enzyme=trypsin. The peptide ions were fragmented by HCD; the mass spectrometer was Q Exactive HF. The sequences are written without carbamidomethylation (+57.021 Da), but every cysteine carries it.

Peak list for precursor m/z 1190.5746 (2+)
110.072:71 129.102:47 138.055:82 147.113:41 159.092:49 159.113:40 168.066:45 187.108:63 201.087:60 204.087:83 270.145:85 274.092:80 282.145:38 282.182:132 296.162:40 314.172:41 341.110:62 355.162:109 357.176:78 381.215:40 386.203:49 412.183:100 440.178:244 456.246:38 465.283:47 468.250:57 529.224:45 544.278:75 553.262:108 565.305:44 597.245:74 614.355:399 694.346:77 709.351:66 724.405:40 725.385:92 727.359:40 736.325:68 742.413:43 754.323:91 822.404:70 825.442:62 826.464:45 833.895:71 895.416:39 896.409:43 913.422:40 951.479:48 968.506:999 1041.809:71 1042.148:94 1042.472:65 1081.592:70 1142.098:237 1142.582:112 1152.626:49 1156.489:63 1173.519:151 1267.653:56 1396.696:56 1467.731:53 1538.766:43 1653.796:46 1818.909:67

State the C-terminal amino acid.
Lysine (K)

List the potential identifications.
* EAIADNLDAAEDAIPEQPLEQK	0.99

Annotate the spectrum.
[(968.506, "y8"), (614.355, "y5"), (282.182, "internal AIP"), (355.162, "internal PEQ"), (725.385, "y6-NH3"), (694.346, "internal PEQPLE"), (597.245, "b6-NH3"), (1081.592, "y9"), (709.351, "b7-H2O"), (201.087, "b2"), (1396.696, "y12"), (1267.653, "y11"), (1467.731, "y13"), (1152.626, "y10"), (386.203, "y3-H2O"), (951.479, "y8-NH3"), (129.102, "y1-H2O"), (1653.796, "y15"), (742.413, "y6"), (1538.766, "y14"), (896.409, "b9-NH3"), (314.172, "b3"), (147.113, "y1"), (296.162, "b3-H2O"), (727.359, "b7"), (913.422, "b9"), (724.405, "y6-H2O"), (895.416, "b9-H2O")]